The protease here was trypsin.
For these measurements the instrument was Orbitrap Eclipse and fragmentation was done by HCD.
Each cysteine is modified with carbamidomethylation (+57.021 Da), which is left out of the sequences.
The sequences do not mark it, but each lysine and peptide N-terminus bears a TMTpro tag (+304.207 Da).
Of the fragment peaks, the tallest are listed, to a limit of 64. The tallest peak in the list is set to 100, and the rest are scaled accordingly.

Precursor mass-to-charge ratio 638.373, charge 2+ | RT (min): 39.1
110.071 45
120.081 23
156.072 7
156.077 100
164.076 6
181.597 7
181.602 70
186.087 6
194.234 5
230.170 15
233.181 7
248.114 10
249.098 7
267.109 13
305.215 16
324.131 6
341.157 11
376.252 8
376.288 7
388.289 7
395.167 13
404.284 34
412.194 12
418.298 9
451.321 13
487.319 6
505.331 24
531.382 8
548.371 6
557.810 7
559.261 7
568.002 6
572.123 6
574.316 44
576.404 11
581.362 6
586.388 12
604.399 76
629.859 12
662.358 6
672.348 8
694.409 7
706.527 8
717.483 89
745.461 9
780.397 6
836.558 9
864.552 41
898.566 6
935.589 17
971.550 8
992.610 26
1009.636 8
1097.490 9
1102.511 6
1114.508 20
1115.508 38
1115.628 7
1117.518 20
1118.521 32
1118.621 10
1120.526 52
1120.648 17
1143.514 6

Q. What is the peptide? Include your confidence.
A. {"VTVLFAGQH": 0.99}

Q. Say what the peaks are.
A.
156.077 y(1)
717.483 b(4)
604.399 b(3)
110.071 Imm-H
864.552 b(5)
404.284 b(1)
992.610 b(7)
505.331 b(2)
120.081 Imm-F
935.589 b(6)
305.215 cleaved tag
267.109 y(2)-NH3
395.167 y(4)-NH3
412.194 y(4)
586.388 b(3)-H2O
629.859 precursor-NH3^2
341.157 y(3)
576.404 a(3)
836.558 a(5)
672.348 y(6)
559.261 y(5)
376.288 a(1)
324.131 y(3)-NH3
186.087 internal-GQ
487.319 b(2)-H2O

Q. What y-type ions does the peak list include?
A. y1, y3, y4, y5 and y6.

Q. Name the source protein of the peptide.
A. Filamin-A (Flna, Q8BTM8), residues 356 to 364.